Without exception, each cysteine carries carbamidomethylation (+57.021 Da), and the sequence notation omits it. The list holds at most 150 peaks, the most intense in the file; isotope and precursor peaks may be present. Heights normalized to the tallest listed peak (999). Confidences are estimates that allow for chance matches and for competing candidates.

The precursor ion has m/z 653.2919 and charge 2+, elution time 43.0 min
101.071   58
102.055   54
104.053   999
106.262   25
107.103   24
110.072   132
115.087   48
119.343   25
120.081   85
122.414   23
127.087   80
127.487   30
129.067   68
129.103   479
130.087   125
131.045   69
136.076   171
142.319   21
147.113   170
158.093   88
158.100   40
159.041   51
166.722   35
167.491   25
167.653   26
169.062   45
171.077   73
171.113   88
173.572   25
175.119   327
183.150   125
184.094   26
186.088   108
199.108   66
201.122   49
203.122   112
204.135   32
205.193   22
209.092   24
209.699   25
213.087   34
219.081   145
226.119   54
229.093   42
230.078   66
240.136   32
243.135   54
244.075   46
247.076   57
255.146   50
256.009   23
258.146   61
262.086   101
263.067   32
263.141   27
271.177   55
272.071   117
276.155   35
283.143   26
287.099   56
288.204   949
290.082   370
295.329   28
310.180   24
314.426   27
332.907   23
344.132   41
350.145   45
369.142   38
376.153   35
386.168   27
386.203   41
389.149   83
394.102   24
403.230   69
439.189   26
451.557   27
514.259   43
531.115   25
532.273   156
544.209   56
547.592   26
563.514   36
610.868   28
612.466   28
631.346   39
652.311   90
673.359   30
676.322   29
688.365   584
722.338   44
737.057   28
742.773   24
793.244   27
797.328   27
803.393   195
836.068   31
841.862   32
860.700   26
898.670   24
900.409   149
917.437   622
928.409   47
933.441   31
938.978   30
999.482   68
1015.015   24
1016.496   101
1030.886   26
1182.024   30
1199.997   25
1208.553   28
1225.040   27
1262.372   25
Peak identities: 175.12 y1 +R | 288.20 y2 +L | 403.23 y3 +D | 532.27 y4 +E | 631.35 y5 +V | 688.37 y6 +G | 803.39 y7 +D | 917.44 y8 +N | 1016.50 y9 +V | 159.04 b1 +[+43.0058]-D | 290.08 b2 +M | 389.15 b3 +V | 158.09 y1-NH3 | 271.18 y2-NH3 | 386.20 y3-NH3 | 514.26 y4-H2O | 900.41 y8-NH3 | 999.48 y9-NH3 | 272.07 b2-H2O | 131.05 a1 | 262.09 a2 | 230.08 internal ND | 287.10 internal NDG | 386.17 internal VNDG | 102.06 immonium E | 104.05 immonium M
Proposed peptides: {"[+43.0058]-DMVNDGVEDLR": "99%"}
Modified residues: carbamylation on the N-terminus
Calculated monoisotopic mass: 1304.5667 Da
Share of listed intensity explained: 55%
Cleavages seen: 10 of 10
From protein: Glutathione S-transferase P (GSTP1, P09211)
Location: 91-101

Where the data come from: Organism: Homo sapiens. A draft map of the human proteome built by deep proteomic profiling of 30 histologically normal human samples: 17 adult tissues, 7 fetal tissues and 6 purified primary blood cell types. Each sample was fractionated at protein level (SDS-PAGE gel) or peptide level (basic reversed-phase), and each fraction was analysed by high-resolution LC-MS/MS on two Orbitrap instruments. Recorded for this sample: clinical group: histologically normal; time: adult; material: monocytes; extract: basic reversed-phase peptide fractionation; method: basic reversed-phase fractionation, LTQ Orbitrap Velos; fraction: 06. Fragmentation used: HCD.